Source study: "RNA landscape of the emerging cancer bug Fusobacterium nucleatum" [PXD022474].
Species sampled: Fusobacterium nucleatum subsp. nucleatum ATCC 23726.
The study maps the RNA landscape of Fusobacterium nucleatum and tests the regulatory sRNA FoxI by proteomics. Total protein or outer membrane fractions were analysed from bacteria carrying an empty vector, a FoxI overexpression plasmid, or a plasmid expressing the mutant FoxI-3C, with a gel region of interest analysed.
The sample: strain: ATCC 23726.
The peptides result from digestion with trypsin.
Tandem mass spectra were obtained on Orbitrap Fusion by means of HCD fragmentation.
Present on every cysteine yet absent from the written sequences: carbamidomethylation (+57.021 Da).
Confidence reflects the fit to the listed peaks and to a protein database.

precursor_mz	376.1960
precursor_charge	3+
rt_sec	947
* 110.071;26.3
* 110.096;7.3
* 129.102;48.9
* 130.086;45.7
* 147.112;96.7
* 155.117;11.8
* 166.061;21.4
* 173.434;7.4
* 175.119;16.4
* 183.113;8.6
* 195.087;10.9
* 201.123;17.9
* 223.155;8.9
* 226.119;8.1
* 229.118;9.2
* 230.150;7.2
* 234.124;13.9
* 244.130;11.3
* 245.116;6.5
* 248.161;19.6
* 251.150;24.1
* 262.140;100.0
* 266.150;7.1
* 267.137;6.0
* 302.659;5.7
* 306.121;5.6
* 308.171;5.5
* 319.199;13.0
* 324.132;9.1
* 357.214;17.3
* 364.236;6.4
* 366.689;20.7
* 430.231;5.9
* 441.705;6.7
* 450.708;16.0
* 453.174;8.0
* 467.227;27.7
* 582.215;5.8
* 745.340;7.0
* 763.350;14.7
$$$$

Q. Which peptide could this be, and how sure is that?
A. IIHGEEEATK (firm, 99%)

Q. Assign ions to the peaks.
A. 147.112 y1, 129.102 y1-H2O, 130.086 y1-NH3, 110.071 immonium H, 248.161 y2, 450.708 y8++, 763.350 y7, 319.199 y3, 324.132 int(HGE), 453.174 int(HGEE), 230.150 y2-H2O, 745.340 y7-H2O, 441.705 y8-H2O++, 364.236 b3, 430.231 y4-H2O, 306.121 int(HGE-H2O), 308.171 int(IHG)

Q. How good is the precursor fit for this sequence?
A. The m/z should be 376.1961 in theory, so the error is -0.4 ppm.

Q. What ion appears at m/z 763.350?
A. The ion observed at m/z 763.350 is y7. It represents the last 7 residues (GEEEATK), charge 1+.